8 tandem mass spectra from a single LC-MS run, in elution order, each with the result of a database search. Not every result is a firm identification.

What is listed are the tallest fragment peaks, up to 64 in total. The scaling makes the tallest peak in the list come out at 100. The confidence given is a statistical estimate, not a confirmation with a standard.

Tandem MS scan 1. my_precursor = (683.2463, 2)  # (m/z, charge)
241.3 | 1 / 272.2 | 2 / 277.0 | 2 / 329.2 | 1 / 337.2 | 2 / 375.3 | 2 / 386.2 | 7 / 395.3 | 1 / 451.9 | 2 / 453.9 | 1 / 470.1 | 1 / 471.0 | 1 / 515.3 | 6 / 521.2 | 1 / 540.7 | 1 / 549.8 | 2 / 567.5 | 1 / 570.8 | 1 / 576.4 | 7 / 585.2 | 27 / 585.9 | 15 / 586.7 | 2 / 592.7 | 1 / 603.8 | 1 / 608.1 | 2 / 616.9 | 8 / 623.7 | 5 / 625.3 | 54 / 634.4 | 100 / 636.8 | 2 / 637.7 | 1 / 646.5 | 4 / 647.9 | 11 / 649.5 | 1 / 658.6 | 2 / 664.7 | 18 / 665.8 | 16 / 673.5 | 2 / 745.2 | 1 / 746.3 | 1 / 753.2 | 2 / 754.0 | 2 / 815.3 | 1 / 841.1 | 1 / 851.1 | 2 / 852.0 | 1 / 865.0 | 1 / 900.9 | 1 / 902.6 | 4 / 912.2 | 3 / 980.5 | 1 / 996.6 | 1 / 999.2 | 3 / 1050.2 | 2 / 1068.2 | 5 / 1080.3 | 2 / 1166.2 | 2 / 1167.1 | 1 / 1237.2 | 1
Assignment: KAS[+79.9663]SS[+79.9663]DDEGGPR, 0.60; else KASS[+79.9663]S[+79.9663]DDEGGPR, 0.20; else KAS[+79.9663]S[+79.9663]SDDEGGPR, 0.10
From protein: A-kinase anchor protein 12 (Akap12, Q9WTQ5)
Labelled peaks, taking the likeliest candidate:
ion	m/z
y4	386.2
y5	515.3
precursor-98(2+)	634.4
b7-98	753.2
y8	912.2
y9	999.2
y10-98	1068.2

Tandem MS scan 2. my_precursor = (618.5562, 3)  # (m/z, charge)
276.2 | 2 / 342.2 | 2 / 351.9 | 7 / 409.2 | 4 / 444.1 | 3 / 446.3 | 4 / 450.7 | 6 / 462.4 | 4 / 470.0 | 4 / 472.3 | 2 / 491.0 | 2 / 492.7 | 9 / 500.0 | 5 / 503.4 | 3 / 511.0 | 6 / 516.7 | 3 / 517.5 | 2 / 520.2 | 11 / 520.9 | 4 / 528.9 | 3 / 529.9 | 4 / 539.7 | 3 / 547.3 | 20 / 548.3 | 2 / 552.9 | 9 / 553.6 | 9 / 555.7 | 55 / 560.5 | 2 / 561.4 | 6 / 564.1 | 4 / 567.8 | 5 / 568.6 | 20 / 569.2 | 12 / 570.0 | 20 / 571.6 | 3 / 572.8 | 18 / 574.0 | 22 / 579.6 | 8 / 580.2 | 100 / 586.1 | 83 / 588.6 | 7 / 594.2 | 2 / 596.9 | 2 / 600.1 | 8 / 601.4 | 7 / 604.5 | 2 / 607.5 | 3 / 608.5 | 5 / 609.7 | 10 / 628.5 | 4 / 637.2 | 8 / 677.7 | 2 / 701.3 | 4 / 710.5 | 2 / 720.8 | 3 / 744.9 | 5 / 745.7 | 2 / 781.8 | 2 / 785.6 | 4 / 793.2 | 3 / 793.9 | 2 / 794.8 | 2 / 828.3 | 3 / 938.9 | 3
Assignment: [-17.0265]-QSS[+79.9663]SEQC[+57.0215]S[+79.9663]DGEGRKR, 0.65; else [-17.0265]-QS[+79.9663]SSEQC[+57.0215]S[+79.9663]DGEGRKR, 0.25; else [-17.0265]-QSSS[+79.9663]EQC[+57.0215]S[+79.9663]DGEGRKR, 0.05
From protein: Isoform 2 of TBC1 domain family member 4 (Tbc1d4, Q8BYJ6-2)
Labelled peaks, taking the likeliest candidate:
ion	m/z
y7(2+)	409.2
y8(2+)	492.7
y13-98(3+)	520.2
y13(3+)	552.9
y9(2+)	572.8
precursor-98(3+)	586.1

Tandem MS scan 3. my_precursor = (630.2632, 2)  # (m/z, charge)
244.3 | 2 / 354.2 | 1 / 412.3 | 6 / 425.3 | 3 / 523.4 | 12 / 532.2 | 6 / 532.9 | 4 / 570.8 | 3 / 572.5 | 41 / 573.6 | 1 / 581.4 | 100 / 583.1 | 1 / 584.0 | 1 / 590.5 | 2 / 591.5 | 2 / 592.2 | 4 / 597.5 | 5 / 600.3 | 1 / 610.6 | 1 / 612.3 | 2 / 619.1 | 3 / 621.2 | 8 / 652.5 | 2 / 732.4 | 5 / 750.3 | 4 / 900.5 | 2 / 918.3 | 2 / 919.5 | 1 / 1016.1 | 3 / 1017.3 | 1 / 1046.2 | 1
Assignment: RGAS[+79.9663]AASS[+79.9663]PAPK, 0.85; else RGAS[+79.9663]AAS[+79.9663]SPAPK, 0.05; else RGASAAS[+79.9663]S[+79.9663]PAPK, 0.05
Modified residues: phosphorylation on S4 and phosphorylation on S8
Formula: C45H80N16O22P2
Monoisotopic mass: 1258.5108 Da
Share of listed intensity explained: 59%
From protein: H1.10 linker histone (H1f10, A0A991ENW0)
Residues whose order the peaks leave open: R1-A5, A6-S8, P9-A10, P11-K12
Labelled peaks, taking the likeliest candidate:
ion	m/z
y2	244.3
b4-98	354.2
y4	412.3
b5-98	425.3
b5	523.4
precursor-98(2+)	581.4
precursor-18(2+)	621.2
b8-98	750.3

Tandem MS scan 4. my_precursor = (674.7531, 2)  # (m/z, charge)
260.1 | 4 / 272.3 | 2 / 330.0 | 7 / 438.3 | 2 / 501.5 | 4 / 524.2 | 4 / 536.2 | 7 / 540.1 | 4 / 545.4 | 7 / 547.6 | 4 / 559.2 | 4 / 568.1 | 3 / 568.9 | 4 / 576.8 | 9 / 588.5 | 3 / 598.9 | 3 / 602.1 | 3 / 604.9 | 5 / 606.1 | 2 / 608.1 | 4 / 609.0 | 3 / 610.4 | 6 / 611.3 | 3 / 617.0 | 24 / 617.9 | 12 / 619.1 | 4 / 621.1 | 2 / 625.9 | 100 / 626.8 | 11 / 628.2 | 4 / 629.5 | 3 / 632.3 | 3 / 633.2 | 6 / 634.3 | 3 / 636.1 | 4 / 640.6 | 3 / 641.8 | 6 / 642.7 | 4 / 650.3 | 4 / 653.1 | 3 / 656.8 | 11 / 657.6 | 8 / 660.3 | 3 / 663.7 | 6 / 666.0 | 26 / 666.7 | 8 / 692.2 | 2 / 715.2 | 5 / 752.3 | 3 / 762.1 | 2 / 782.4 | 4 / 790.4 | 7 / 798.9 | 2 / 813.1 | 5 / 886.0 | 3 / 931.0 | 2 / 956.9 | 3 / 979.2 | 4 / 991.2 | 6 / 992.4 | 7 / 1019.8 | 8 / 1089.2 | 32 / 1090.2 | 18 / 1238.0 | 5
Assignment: MKPSDSS[+79.9663]PS[+79.9663]PR, 0.85; else MKPSDS[+79.9663]SPS[+79.9663]PR, 0.15
Modified residues: phosphorylation on S7 and phosphorylation on S9
Formula: C48H83N15O24P2S
Monoisotopic mass: 1347.4931 Da
Share of listed intensity explained: 48%
From protein: Probable pleckstrin homology domain-containing family N member 1 (Plekhn1, Q8C886)
Residues whose order the peaks leave open: M1-K2, S4-D5, S6-S7, P8-S9, P10-R11
Labelled peaks, taking the likeliest candidate:
ion	m/z
b2	260.1
y2	272.3
y4-98	438.3
y4	536.2
b5	559.2
precursor-98(2+)	625.9
b6-18	628.2
precursor-18(2+)	666.0
y6-98	692.2
b7-98	715.2
y6	790.4
y9-98	991.2
y8	992.4
y9	1089.2
y9 isotope	1090.2

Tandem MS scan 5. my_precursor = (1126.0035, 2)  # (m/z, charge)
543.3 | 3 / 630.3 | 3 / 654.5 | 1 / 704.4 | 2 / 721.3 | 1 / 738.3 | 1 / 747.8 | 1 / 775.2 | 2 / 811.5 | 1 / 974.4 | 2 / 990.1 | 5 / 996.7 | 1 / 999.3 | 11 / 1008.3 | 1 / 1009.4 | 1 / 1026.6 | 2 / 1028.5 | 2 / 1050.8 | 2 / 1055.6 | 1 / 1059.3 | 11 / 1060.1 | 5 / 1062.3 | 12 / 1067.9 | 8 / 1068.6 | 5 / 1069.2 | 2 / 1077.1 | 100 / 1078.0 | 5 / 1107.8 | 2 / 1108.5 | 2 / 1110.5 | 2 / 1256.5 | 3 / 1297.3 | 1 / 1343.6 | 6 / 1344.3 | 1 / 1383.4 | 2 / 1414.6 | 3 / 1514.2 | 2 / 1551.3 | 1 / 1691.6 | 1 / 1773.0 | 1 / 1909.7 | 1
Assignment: SS[+79.9663]PKEEVASEPEEAASPTTPK, 0.50; else S[+79.9663]SPKEEVASEPEEAASPTTPK, 0.35
From protein: Nucleolar protein 56 (Nop56, Q9D6Z1)
Labelled peaks, taking the likeliest candidate:
ion	m/z
y5	543.3
y6	630.3
y19-18(2+)	990.1
y19(2+)	999.3
b10-98	1026.6
precursor-98(2+)	1077.1
y12	1256.5
y13	1343.6
y14	1414.6
b16-17	1691.6

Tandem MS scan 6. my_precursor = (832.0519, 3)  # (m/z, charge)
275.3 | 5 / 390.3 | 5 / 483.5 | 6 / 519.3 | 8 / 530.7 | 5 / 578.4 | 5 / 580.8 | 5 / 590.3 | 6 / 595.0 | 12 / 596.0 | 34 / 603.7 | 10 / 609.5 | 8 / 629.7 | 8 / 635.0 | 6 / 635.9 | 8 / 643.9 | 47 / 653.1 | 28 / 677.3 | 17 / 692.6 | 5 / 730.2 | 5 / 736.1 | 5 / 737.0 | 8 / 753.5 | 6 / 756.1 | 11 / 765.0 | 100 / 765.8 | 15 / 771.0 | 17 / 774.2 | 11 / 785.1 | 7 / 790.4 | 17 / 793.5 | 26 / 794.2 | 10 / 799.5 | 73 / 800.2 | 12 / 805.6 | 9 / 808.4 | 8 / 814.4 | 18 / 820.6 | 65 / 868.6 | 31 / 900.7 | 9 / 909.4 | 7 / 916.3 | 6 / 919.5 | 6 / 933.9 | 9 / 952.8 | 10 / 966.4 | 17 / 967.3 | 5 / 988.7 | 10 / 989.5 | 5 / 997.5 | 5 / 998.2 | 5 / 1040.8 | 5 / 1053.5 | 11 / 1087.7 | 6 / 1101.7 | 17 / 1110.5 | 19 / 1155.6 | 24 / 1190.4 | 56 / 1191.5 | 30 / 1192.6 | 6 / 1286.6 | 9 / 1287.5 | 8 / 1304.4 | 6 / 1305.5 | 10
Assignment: IATQSQRT[+79.9663]PPGSPSSELSAEDQK, 0.60; else IATQS[+79.9663]QRTPPGSPSSELSAEDQK, 0.30; else IAT[+79.9663]QSQRTPPGSPSSELSAEDQK, 0.05
From protein: Spindle and centriole-associated protein 1 (Spice1, Q8C804)
Labelled peaks, taking the likeliest candidate:
ion	m/z
y2	275.3
y3	390.3
y4	519.3
b10(2+)	580.8
y5	590.3
y11(2+)	596.0
b12-98(2+)	603.7
b11(2+)	609.5
b12-18(2+)	643.9
b12(2+)	653.1
y6	677.3
y15-18(2+)	756.1
y15(2+)	765.0
y21(3+)	771.0
y7	790.4
precursor-98(3+)	799.5
b8-98	868.6
b17(2+)	909.4
y8	919.5
b18(2+)	952.8
b8	966.4
b8 isotope	967.3
b19(2+) or y18-18(2+)	988.7
y18(2+)	997.5
y19(2+)	1040.8
b20(2+)	1053.5
b21-18(2+)	1101.7
b21(2+)	1110.5
y21(2+)	1155.6
y11	1190.4
y11 isotope	1191.5
b12-18	1286.6
b12	1304.4

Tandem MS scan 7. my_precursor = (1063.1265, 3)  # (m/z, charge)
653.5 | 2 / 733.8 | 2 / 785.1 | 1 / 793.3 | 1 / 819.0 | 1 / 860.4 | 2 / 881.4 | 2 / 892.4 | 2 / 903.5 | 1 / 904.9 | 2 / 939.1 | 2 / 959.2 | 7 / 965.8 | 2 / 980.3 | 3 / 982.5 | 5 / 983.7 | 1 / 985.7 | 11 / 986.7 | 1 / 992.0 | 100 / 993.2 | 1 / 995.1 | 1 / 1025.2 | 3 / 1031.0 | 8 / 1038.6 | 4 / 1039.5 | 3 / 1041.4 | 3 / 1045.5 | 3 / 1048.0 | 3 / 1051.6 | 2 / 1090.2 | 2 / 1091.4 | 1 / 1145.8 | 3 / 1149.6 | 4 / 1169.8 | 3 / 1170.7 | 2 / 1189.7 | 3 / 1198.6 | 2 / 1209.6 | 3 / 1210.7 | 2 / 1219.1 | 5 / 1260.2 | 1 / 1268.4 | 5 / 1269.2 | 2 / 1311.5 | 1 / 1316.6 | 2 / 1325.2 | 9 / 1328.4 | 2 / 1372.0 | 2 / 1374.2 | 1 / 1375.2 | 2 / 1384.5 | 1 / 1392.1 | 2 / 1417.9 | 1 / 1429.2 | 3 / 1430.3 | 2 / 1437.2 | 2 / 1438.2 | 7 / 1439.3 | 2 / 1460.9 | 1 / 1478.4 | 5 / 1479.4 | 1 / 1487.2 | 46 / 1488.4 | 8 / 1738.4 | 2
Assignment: SQPQVLVEQSQSASGRDS[+79.9663]DTDVEEESSGR, 0.40; else SQPQVLVEQSQSAS[+79.9663]GRDSDTDVEEESSGR, 0.35; else SQPQVLVEQSQSASGRDSDT[+79.9663]DVEEESSGR, 0.15
From protein: Mediator of DNA damage checkpoint protein 1 (Mdc1, Q5PSV9)
Labelled peaks, taking the likeliest candidate:
ion	m/z
b6	653.5
y8	892.4
y17(2+)	939.1
y18(2+)	982.5
y27-18(3+)	985.7
y22-98(2+)	1169.8
y22-18(2+)	1209.6
y23(2+)	1268.4

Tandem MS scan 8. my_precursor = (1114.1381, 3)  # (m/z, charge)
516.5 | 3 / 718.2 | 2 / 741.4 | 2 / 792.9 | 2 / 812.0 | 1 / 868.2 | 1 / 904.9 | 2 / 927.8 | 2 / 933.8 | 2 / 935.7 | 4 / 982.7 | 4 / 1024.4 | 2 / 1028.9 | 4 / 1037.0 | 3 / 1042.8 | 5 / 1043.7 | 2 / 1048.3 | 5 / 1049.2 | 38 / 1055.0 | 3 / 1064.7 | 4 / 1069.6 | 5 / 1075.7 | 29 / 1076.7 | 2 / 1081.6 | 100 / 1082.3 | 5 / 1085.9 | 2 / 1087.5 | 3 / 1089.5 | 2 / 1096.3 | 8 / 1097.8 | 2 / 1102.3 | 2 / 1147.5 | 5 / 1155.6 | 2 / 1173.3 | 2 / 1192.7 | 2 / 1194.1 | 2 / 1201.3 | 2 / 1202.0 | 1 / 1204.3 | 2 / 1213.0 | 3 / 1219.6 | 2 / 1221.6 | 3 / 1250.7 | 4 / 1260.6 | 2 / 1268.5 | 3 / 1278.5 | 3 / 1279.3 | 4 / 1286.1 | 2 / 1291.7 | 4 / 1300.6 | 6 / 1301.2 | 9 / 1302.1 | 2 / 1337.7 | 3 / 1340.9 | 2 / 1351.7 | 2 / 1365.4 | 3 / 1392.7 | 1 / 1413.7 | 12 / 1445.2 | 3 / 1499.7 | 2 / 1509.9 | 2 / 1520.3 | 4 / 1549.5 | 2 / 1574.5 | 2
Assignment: GLNEEVVTGS[+79.9663]GKNS[+79.9663]WKSETEGGESSDSQGPK, 0.45; else GLNEEVVTGSGKNS[+79.9663]WKS[+79.9663]ETEGGESSDSQGPK, 0.15; else GLNEEVVTGS[+79.9663]GKNSWKS[+79.9663]ETEGGESSDSQGPK, 0.10; else GLNEEVVT[+79.9663]GS[+79.9663]GKNSWKSETEGGESSDSQGPK, 0.10
From protein: ATP-dependent RNA helicase DDX4 (Ddx4, Q61496)
Labelled peaks, taking the likeliest candidate:
ion	m/z
b18-98(2+)	982.7
b10-17	1049.2
precursor-98(3+)	1081.6
b19(2+)	1082.3
b20-98(2+)	1097.8
b23-98(2+)	1219.6
y22(2+)	1221.6
b23(2+)	1268.5
y13	1278.5
y24(2+)	1300.6
y25-98(2+)	1301.2
b13	1365.4

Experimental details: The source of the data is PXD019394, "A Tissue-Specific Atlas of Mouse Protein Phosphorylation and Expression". Sample: Mus musculus. Sample conditions: run type: fraction series; material: testis; extract: phosphopeptides, SCX-IMAC enrichment; fraction: 7. Proteins were proteolysed with trypsin. Instrument used: LTQ Orbitrap. Fragmentation used: CID. Fragment masses are of low resolution, good to about 0.5 m/z.